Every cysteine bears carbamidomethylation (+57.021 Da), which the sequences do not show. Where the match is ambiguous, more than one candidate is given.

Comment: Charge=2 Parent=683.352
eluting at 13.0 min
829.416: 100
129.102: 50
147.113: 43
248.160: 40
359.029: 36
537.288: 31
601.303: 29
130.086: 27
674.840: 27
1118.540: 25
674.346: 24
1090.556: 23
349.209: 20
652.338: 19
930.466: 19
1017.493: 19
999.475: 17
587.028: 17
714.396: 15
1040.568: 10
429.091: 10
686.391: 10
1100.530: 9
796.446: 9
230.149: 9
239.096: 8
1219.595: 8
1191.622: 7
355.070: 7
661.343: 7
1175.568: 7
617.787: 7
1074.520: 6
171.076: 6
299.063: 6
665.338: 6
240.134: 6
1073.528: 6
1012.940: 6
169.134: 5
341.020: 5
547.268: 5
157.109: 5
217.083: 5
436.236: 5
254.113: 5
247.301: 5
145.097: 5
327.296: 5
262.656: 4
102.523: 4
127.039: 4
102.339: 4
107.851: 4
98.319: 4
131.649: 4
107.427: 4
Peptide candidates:
1. RQNTTIDTSTTK, 0.99
Elemental formula: C54H96N18O23
Calculated mass: 1364.6896 Da
Share of listed intensity explained: 65%
Backbone bonds with an ion: 7 of 11
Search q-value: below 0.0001
Precursor neutral mass: 1364.689 Da
Residues the ladder does not order: R1-T5
Peak annotations: 829.416 b7, 129.102 y1-H2O, 147.113 y1, 248.160 y2, 537.288 y5, 601.303 b5, 130.086 y1-NH3, 674.840 precursor-NH3^2+, 1118.540 b10, 674.346 precursor-H2O^2+, 349.209 y3, 930.466 b8, 1017.493 b9, 999.475 b9-H2O, 714.396 b6, 686.391 a6, 1100.530 b10-H2O, 230.149 y2-H2O, 1219.595 b11, 217.083 DT internal, 436.236 y4

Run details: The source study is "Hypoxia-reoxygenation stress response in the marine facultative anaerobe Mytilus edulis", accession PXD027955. Sample species: Mytilus edulis. The protein sample was treated with trypsin for digestion. Mass spectrometer used: Q Exactive.